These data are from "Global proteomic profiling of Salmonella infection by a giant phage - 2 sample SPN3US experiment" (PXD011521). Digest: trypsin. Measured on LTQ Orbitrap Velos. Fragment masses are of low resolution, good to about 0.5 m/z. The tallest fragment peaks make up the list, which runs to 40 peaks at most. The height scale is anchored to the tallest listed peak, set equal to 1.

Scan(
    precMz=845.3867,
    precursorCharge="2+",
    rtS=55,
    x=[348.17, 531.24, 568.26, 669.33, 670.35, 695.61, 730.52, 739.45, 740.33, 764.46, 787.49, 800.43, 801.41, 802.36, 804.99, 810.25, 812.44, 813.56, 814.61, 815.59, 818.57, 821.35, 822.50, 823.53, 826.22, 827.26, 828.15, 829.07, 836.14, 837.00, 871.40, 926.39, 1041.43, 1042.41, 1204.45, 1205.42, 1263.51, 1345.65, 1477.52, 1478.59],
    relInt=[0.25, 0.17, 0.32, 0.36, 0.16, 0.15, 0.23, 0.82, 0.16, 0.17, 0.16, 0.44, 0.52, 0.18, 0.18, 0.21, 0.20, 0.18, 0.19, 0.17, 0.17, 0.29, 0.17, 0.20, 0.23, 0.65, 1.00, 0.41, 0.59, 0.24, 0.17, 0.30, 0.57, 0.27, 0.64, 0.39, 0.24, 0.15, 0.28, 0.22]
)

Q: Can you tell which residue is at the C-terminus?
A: Lysine (K)

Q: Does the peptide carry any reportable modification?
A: Yes, the peptide has methylation on E8.

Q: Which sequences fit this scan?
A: LVSWYDNE[Methyl]TGYSNK - 0.90

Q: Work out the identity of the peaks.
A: y12++ 739.45, y10+ 1204.45, p-H2O++ 836.14, y9+ 1041.43, y10+ M+1 1205.42, y6+ 669.33, y5+ 568.26, y8+ 926.39, y12+ 1477.52, y9+ M+1 1042.41, y3+ 348.17, y12-H2O++ 730.52, y12+ M+1 1478.59, y7+ 812.44, b6+ 764.46, y6+ M+1 670.35